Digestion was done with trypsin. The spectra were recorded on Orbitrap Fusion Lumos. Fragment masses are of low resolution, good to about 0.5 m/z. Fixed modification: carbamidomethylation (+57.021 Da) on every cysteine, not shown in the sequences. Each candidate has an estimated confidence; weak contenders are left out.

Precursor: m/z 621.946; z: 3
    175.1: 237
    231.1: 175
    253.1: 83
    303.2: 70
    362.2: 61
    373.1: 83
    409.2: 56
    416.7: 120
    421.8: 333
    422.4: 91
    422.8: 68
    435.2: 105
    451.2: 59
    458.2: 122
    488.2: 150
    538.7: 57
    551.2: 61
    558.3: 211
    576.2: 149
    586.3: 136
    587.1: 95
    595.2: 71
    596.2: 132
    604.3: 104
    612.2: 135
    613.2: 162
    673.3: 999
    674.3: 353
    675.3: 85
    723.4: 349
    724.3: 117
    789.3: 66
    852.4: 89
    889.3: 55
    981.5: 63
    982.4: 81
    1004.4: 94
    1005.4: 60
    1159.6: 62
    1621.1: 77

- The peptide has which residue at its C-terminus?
  Arginine, R.

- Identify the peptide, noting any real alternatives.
  1) YRDCKHDTDPGCAIR | very strong

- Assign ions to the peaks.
  y1+ = 175.1, y5+ = 576.2, y6+ = 673.3, y8+ = 889.3, y9+ = 1004.4, b3+ = 435.2, b4+ = 595.2, b5+ = 723.4, b5++ = 362.2, b7++ = 488.2, b8++ = 538.7, b9++ = 596.2, b13++ = 789.3, y5-H2O+ = 558.3, b2-NH3+ = 303.2, b6-H2O++ = 421.8, y6+ isotope = 674.3, b5+ isotope = 724.3, y9+ isotope = 1005.4

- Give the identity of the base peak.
  m/z 673.3: y6+, the last 6 residues (PGCAIR), charge 1+.

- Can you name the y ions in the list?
  y1, y5, y6, y8 and y9.

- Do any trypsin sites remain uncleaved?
  The sequence shows 2: after R2 and K5.